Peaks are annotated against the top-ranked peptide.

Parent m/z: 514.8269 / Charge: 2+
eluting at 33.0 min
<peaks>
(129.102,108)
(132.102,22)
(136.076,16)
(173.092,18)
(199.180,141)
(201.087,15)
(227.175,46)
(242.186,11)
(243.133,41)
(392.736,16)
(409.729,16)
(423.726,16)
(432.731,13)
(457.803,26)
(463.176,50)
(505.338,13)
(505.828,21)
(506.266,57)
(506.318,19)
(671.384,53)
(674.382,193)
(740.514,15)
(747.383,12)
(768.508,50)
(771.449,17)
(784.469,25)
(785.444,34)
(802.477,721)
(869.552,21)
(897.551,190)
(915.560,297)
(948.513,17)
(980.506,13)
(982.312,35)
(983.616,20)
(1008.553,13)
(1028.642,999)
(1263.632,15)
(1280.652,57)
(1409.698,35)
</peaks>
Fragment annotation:
132.102,y1
674.382,y6
802.477,y7
915.560,y8
227.175,b2
768.508,b7
897.551,b8
243.133,y2-18
784.469,y7-18
785.444,y7-17
392.736,y7-18^2
199.180,a2
740.514,a7
869.552,a8
506.318,precursor-17^2
1028.642,precursor
242.186,LK internal
Top hit: LLKGRTVEI
Assignment confidence: confident, 99%
Other contenders: n/a
Modified residues: none
Chemical formula: C46H85N13O13
Share of listed intensity explained: 81%
Bonds covered: 5 of 8
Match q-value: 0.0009
Protein match: Sec1 family domain-containing protein 2 (SCFD2, Q8WU76)
Location: 80-88

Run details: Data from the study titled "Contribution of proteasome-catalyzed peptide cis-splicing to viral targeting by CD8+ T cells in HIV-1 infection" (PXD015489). The sample comes from Homo sapiens. A protease was not used on the sample before the peptides were measured. MS/MS acquired on Orbitrap Fusion Lumos.